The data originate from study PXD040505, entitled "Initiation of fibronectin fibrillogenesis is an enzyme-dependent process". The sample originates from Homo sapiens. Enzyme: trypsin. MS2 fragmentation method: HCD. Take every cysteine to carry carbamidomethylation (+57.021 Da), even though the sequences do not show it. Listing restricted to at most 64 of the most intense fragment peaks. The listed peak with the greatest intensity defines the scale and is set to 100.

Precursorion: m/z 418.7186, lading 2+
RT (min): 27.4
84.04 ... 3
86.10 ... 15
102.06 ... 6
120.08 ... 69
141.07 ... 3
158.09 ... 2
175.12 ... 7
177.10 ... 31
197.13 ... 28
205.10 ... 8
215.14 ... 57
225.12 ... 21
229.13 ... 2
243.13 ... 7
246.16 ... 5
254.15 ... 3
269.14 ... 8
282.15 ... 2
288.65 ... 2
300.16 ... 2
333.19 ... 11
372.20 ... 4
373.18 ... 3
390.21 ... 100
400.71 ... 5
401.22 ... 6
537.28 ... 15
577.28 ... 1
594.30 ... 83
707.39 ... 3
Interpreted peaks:
| m/z | ion |
|---|---|
| 84.04 | immonium E-H2O |
| 86.10 | immonium L/I |
| 102.06 | a1 |
| 120.08 | immonium F |
| 158.09 | y1-NH3 |
| 175.12 | y1 |
| 177.10 | int. GF-CO |
| 205.10 | int. GF |
| 215.14 | a2 |
| 225.12 | b2-H2O |
| 229.13 | y2-NH3 |
| 243.13 | b2 |
| 246.16 | y2 |
| 269.14 | y5 2+ |
| 282.15 | b3-H2O |
| 288.65 | y6-H2O 2+ |
| 300.16 | b3 |
| 333.19 | y3 |
| 372.20 | y4-H2O |
| 373.18 | y4-NH3 |
| 390.21 | y4 |
| 537.28 | y5 |
| 577.28 | y6-NH3 |
| 594.30 | y6 |
| 707.39 | y7 |
Proposed sequence: ELGFGSAR (99%)
Molecular formula: C36H57N11O12
Calculated mass: 835.4188 Da
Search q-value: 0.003
Protein: Lysyl oxidase homolog 3 (LOXL3, P58215)
Precursor neutral mass: 835.423 Da